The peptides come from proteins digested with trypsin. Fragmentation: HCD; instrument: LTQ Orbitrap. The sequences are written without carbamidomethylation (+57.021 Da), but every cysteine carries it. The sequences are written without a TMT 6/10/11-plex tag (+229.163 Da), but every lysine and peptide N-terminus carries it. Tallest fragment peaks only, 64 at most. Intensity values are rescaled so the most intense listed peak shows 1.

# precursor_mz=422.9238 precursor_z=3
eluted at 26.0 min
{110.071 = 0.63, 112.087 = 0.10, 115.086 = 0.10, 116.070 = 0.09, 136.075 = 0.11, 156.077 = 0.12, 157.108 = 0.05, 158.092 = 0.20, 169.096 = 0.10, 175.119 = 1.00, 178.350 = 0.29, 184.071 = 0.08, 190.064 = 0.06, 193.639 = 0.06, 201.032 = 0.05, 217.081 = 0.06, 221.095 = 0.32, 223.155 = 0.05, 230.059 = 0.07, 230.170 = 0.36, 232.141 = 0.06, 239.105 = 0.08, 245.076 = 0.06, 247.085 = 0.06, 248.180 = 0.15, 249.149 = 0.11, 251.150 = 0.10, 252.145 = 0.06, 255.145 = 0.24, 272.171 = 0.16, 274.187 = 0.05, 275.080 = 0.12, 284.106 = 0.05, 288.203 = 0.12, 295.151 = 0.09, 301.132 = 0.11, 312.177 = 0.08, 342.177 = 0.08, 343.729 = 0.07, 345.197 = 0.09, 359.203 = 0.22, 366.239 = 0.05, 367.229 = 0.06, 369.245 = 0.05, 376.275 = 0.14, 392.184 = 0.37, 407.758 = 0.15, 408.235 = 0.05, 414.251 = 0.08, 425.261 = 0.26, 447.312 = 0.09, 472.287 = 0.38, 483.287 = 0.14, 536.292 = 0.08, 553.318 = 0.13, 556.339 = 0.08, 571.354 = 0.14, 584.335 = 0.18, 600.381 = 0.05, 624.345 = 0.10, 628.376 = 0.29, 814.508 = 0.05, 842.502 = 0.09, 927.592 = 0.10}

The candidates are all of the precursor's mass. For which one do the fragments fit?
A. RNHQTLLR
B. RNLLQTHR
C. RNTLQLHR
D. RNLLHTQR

Answer: C

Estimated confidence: confident, 99%
Ions assigned:
* 110.07 = Imm-H
* 112.09 = Imm-R-NH3
* 157.11 = y1-H2O
* 158.09 = y1-NH3
* 175.12 = y1
* 193.64 = b1++
* 230.17 = whole tag
* 295.15 = y2-NH3
* 312.18 = y2
* 408.24 = y3-NH3
* 425.26 = y3
* 483.29 = b2-NH3
* 536.29 = y4-NH3
* 553.32 = y4
* 584.34 = b3-NH3
* 814.51 = a5
* 842.50 = b5